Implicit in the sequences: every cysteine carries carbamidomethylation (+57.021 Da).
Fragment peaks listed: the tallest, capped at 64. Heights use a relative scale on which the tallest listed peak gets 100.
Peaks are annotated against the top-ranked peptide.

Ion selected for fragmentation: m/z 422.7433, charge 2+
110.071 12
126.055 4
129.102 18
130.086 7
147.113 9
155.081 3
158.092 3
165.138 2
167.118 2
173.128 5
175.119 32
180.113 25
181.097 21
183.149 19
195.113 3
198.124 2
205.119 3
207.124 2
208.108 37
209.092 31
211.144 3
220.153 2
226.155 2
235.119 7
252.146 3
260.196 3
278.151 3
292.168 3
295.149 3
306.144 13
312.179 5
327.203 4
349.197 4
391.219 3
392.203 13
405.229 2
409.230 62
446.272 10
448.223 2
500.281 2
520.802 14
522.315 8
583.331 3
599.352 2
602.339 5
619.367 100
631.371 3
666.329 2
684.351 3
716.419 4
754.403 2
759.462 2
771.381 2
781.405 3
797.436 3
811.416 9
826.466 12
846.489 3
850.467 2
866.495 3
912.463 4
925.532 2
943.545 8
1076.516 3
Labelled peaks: 110.071 is imm H, 158.092 is y1-17, 167.118 is int PP-28, 175.119 is y1, 183.149 is int PL-28, 195.113 is int PP, 198.124 is a2, 207.124 is int PH-28, 208.108 is b2-18, 209.092 is b2-17, 211.144 is int PL, 235.119 is int PH, 295.149 is y2-17, 306.144 is b3-17, 312.179 is y2, 391.219 is y3-18, 392.203 is y3-17, 409.230 is y3, 522.315 is y4, 602.339 is y5-17, 619.367 is y5, 716.419 is y6
Match: QPPLPHR
Match confidence: 99%
Other contenders: none close
Modifications: none; Error: +0.6 ppm; Matched intensity: 63%; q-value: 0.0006; Measured neutral mass: 843.472 Da; Order not fixed by the main ion series: none

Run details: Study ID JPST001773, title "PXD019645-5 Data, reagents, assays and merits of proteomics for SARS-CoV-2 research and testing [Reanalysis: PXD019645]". Proteolysis was carried out with trypsin. MS/MS acquired on Orbitrap Fusion Lumos.